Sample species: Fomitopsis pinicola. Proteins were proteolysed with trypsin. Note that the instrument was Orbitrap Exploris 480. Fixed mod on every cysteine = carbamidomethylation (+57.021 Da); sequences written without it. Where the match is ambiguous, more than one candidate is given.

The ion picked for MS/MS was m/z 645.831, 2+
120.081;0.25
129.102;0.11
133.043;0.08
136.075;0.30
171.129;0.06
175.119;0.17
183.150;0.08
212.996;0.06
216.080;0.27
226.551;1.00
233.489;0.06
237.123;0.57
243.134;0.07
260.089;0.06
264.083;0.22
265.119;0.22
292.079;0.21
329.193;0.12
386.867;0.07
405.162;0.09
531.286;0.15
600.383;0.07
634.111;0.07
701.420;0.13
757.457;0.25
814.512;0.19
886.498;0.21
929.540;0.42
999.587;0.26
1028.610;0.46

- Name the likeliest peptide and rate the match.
  1. CMLELLTTPGR: almost certain, 99%

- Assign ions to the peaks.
  133.043 is a(1); 175.119 is y(1); 264.083 is a(2); 292.079 is b(2); 329.193 is y(3); 405.162 is b(3); 531.286 is y(5); 757.457 is y(7); 886.498 is y(8); 999.587 is y(9)